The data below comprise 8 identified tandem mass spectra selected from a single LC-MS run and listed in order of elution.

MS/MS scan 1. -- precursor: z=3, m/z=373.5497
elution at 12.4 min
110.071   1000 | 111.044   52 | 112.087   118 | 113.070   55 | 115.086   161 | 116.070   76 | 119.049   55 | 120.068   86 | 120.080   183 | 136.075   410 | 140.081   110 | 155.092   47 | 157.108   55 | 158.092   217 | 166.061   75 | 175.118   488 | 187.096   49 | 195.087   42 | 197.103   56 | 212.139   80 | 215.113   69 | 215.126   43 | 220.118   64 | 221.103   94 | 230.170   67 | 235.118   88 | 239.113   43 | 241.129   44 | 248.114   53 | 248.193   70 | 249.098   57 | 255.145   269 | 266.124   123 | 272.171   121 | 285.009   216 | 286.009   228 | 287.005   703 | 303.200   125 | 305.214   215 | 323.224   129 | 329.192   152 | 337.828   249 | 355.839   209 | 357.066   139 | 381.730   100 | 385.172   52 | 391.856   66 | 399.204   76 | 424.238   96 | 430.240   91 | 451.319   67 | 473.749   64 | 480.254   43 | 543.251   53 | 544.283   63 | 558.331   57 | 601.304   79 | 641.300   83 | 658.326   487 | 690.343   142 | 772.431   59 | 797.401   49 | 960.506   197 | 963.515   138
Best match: (+304.21)-RGGNTGPR - 0.99
Intensity explained: 29%; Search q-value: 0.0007; Protein: Zinc transporter SLC39A7 (Slc39a7, Q31125); Taxon: Mus musculus
Fragment assignments: 175.118: y1, 272.171: y2, 329.192: y3, 430.240: y4, 544.283: y5, 601.304: y6, 658.326: y7, 424.238: b6^2, 157.108: y1-H2O, 158.092: y1-NH3, 255.145: y2-NH3, 641.300: y7-NH3, 558.331: b3-NH3, 772.431: b5-H2O, 112.087: immonium R-NH3, 305.214: intact tag

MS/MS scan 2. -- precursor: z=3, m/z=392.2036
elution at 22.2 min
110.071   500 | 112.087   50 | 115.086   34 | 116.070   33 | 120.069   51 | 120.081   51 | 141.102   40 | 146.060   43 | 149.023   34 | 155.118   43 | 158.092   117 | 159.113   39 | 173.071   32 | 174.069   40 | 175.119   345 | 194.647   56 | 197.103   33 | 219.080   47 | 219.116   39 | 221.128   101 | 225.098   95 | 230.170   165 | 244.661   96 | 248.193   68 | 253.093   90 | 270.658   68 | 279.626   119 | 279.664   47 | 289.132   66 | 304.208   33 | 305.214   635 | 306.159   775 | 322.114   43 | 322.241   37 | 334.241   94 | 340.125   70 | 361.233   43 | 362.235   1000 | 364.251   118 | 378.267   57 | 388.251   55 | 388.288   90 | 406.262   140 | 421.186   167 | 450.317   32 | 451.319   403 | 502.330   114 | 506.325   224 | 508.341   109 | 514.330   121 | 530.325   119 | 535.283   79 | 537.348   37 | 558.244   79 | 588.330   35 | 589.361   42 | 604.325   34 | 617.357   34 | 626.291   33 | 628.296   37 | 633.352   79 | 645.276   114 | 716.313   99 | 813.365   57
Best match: (+304.21)-GPASHDMR - 0.99
Intensity explained: 62%; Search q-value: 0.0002; Protein: Cleavage stimulation factor subunit 2 tau variant (Cstf2t, Q8C7E9); Taxon: Mus musculus
Fragment assignments: 175.119: y1, 306.159: y2, 421.186: y3, 558.244: y4, 279.626: y4^2, 645.276: y5, 716.313: y6, 813.365: y7, 362.235: b1, 530.325: b3, 617.357: b4, 158.092: y1-NH3, 289.132: y2-NH3, 334.241: a1, 502.330: a3, 589.361: a4, 197.103: int. SH-CO, 225.098: int. SH, 253.093: int. HD, 322.114: int. SHD-H2O, 340.125: int. SHD, 110.071: immonium H, 112.087: immonium R-NH3, 305.214: intact tag

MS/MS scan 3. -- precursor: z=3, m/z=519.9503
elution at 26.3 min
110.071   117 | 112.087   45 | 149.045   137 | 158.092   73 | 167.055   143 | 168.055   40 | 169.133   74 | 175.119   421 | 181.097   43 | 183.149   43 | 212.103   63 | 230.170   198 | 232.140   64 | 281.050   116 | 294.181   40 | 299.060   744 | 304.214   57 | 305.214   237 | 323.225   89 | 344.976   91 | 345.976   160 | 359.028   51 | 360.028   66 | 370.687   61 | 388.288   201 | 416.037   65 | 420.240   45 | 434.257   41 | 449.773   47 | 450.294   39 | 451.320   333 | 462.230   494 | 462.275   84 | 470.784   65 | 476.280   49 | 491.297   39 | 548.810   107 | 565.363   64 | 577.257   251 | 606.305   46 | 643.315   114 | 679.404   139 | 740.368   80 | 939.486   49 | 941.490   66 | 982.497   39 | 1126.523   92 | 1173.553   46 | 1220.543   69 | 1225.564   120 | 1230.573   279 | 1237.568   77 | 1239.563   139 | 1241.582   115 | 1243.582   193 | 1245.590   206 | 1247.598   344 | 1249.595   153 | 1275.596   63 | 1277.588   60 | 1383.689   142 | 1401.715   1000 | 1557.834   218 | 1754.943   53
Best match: (+304.21)-EK(+304.21)DDASER - 0.95
Intensity explained: 21%; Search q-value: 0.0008; Protein: THAP domain-containing protein 1 (Thap1, Q8CHW1); Taxon: Mus musculus
Fragment assignments: 175.119: y1, 462.230: y4, 577.257: y5, 434.257: b1, 491.297: b3^2, 548.810: b4^2, 158.092: y1-NH3, 1557.834: p, 112.087: immonium R-NH3, 305.214: intact tag

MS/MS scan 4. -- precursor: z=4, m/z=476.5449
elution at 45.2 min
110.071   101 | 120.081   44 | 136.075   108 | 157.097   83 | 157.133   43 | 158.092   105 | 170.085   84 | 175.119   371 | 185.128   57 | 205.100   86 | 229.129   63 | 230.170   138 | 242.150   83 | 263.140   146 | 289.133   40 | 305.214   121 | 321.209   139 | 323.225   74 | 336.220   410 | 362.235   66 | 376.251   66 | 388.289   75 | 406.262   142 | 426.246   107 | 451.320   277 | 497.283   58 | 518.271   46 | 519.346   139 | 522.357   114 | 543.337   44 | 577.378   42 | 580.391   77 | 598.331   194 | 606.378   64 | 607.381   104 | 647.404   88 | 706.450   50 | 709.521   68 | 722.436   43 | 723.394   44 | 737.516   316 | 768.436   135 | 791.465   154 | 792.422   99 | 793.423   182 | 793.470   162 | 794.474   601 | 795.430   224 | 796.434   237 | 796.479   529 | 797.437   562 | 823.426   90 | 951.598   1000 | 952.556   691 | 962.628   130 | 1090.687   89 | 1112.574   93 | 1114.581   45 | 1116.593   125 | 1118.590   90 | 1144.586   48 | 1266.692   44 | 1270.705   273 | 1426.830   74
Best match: (+304.21)-K(+304.21)PQQQYAK(+304.21) - 0.90
Intensity explained: 12%; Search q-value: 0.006; Protein: Thioredoxin-related transmembrane protein 1 (Tmx1, Q8VBT0); Taxon: Mus musculus
Fragment assignments: 451.320: y1, 522.357: y2, 737.516: b1, 962.628: b3, 1090.687: b4, 709.521: a1, 136.075: immonium Y, 305.214: intact tag

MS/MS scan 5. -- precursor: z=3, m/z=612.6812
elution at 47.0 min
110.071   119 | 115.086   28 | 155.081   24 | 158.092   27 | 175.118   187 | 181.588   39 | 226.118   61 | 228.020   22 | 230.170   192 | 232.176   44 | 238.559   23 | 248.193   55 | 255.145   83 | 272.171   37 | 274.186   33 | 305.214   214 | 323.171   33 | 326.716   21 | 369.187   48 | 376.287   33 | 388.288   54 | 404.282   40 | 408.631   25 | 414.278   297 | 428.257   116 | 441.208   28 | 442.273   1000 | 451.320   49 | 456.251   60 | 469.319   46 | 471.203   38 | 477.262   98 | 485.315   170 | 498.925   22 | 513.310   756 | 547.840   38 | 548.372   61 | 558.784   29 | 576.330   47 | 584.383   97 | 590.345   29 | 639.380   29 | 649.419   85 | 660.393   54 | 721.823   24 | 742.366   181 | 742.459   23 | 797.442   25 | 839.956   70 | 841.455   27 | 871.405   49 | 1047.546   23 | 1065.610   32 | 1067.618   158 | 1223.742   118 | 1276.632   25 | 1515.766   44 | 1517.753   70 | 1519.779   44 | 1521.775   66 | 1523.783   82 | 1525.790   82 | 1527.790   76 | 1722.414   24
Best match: (+304.21)-VK(+304.21)EEPQMNPR - 0.90
Intensity explained: 17%; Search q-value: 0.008; Protein: Box C/D snoRNA protein 1 (Znhit6, Q3UFB2); Taxon: Mus musculus
Fragment assignments: 175.118: y1, 272.171: y2, 742.366: y6, 871.405: y7, 404.282: b1, 547.840: b4^2, 660.393: b6^2, 158.092: y1-NH3, 255.145: y2-NH3, 369.187: y3-NH3, 376.287: a1, 305.214: intact tag

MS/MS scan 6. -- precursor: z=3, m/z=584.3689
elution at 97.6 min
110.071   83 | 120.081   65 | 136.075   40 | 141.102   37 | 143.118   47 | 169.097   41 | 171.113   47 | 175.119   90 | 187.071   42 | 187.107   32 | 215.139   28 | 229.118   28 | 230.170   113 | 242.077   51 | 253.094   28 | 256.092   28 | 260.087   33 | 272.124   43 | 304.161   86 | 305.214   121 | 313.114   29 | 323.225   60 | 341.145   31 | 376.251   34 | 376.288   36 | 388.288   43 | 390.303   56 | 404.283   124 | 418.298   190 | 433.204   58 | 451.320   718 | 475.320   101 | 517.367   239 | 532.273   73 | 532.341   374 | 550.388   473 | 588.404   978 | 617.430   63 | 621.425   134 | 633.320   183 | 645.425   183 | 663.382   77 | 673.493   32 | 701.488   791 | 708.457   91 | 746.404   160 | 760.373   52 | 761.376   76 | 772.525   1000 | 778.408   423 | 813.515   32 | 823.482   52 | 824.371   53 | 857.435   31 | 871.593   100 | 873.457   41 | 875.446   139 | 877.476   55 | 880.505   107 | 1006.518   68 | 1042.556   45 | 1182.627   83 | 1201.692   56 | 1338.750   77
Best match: (+304.21)-IVAIAVGDSAVK(+304.21) - 0.99
Intensity explained: 60%; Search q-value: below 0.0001; Protein: Cell surface hyaluronidase (Cemip2, Q5FWI3); Taxon: Mus musculus
Fragment assignments: 451.320: y1, 550.388: y2, 621.425: y3, 708.457: y4, 823.482: y5, 880.505: y6, 418.298: b1, 517.367: b2, 588.404: b3, 701.488: b4, 772.525: b5, 871.593: b6, 390.303: a1, 673.493: a4, 143.118: int. VA-CO, 171.113: int. VA, 242.077: int. GDS-H2O, 260.087: int. GDS, 272.124: int. VGD, 305.214: intact tag

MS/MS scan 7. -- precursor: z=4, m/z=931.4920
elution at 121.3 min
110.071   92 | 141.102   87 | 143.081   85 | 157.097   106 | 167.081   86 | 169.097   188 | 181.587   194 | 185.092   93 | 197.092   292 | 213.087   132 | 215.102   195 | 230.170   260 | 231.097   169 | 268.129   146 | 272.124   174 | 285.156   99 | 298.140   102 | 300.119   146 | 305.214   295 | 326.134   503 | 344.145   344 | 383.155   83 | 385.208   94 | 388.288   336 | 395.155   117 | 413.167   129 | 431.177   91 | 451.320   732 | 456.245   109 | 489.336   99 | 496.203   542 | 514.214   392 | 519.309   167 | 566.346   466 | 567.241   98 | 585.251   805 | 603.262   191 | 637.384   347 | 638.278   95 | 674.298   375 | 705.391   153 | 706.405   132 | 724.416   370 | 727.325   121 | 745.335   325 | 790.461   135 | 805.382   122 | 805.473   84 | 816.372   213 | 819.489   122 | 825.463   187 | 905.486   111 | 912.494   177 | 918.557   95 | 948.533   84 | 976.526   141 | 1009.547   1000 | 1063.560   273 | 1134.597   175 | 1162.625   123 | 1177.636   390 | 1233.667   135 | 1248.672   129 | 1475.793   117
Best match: (+42.01)-ATESTAAAAIAAELVSADK(+304.21)IEDAPAPSTSADK(+304.21) - 0.99
Intensity explained: 71%; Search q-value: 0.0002; Protein: Nuclear autoantigenic sperm protein (Nasp, Q99MD9); Taxon: Mus musculus
Fragment assignments: 451.320: y1, 566.346: y2, 637.384: y3, 724.416: y4, 825.463: y5, 912.494: y6, 1009.547: y7, 1177.636: y9, 1248.672: y10, 215.102: b2, 344.145: b3, 431.177: b4, 603.262: b6, 674.298: b7, 745.335: b8, 816.372: b9, 706.405: y4-H2O, 1063.560: y8-NH3, 197.092: b2-H2O, 326.134: b3-H2O, 413.167: b4-H2O, 514.214: b5-H2O, 585.251: b6-H2O, 727.325: b8-H2O, 141.102: int. AP-CO, 143.081: int. AA, 157.097: int. PS-CO, 167.081: int. PS-H2O, 169.097: int. AP, 185.092: int. PS, 213.087: int. TE-H2O, 231.097: int. TE, 272.124: int. AAE, 285.156: int. AAAA, 385.208: int. IAAE, 790.461: int. DK(+304.21)IE, 305.214: intact tag

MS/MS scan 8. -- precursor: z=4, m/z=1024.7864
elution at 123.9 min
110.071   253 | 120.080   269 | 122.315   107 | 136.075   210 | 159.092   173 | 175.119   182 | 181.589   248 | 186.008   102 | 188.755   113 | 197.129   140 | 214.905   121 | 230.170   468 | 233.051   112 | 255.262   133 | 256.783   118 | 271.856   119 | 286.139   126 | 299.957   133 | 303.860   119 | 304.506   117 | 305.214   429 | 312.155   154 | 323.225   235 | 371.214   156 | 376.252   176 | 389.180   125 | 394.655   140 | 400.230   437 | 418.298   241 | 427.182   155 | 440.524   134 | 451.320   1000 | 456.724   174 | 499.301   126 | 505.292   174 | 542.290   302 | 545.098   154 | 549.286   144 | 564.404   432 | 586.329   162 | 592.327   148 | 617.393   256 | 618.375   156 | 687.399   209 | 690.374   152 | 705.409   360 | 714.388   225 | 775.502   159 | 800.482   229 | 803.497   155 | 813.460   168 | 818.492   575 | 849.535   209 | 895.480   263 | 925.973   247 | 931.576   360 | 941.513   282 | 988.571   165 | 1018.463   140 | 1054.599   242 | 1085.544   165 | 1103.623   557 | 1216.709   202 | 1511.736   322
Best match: (+304.21)-EALSIIGDINTTTVSTPMPPPVDDSWLQVQSVPAGR - 0.90
Intensity explained: 41%; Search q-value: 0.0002; Protein: Dynamin-1 (Dnm1, P39053); Taxon: Mus musculus
Fragment assignments: 175.119: y1, 400.230: y4, 499.301: y5, 586.329: y6, 714.388: y7, 813.460: y8, 941.513: y9, 1054.599: y10, 925.973: y17^2, 505.292: b2, 618.375: b3, 705.409: b4, 818.492: b5, 931.576: b6, 1103.623: b8, 1216.709: b9, 687.399: b4-H2O, 800.482: b5-H2O, 286.139: int. IGD, 312.155: int. PVD, 427.182: int. PVDD, 159.092: immonium W, 305.214: intact tag

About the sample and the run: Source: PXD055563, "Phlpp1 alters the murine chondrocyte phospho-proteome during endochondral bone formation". Organism(s): Mus musculus. Recorded for this sample: material: chondrocytes; extract: total protein (unenriched); fraction: 05. Peptides were generated by digestion with trypsin. These spectra were measured on Orbitrap Fusion Lumos.